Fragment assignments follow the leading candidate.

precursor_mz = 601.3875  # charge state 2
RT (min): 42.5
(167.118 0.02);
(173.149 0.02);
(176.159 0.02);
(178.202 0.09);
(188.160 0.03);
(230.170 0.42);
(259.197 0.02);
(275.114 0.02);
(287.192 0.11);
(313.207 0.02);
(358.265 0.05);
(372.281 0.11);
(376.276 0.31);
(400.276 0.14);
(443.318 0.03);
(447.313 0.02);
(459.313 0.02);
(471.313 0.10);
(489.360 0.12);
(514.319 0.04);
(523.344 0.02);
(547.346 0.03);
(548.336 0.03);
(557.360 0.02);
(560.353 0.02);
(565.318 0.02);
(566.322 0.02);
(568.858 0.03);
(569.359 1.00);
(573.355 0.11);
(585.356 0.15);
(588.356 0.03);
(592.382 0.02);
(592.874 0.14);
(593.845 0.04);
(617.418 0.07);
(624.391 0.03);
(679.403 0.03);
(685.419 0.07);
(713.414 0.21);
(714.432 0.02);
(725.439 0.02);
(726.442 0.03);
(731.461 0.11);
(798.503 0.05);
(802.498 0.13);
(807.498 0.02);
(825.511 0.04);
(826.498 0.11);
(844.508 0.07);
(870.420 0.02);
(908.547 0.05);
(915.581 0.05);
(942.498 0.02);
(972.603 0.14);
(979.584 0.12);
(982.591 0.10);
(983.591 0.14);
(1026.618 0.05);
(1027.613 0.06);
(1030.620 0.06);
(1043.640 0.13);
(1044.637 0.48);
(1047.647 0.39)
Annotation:
y1 +K[TMT6plex]	376.276
y2 +L	489.360
y3 +Q	617.418
y4 +N	731.461
y5 +A	802.498
y6 +L	915.581
b1 +[TMT6plex]-G	287.192
b2 +L	400.276
b3 +A	471.313
b4 +N	585.356
b5 +Q	713.414
b6 +L	826.498
y1-H2O	358.265
y4-NH3	714.432
a1	259.197
a2	372.281
a3	443.318
a4	557.360
a5	685.419
a6	798.503
prec-H2O^2	592.382
prec-NH3^2	592.874
cleaved tag	230.170
Shortlist:
1. [TMT6plex]-GLANQLK[TMT6plex], confident
Modified residues: a TMT 6/10/11-plex tag on the N-terminus and a TMT 6/10/11-plex tag on K7 | Theoretical neutral mass: 1200.7596 Da | Precursor error: +0.7 ppm | Backbone bonds with an ion: 6 of 6 | Protein: Stalled ribosome sensor GCN1 (Gcn1, E9PVA8) | Neutral mass: 1200.760 Da

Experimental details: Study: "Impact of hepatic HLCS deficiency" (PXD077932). The biological material was derived from Mus musculus. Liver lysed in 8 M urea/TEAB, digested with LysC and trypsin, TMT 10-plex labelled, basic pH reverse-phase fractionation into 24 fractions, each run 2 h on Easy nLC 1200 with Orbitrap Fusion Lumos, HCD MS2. Experimental condition: run type: fraction series; material: liver; genotype: Hlcs floxed; time: 24 h fasted; tmt mix: eGFP-injected control and iCre-injected Hlcs liver knockout; fraction: 10. Cleavage enzyme: trypsin. The mass spectrometer used was Orbitrap Fusion Lumos, with HCD as the fragmentation method.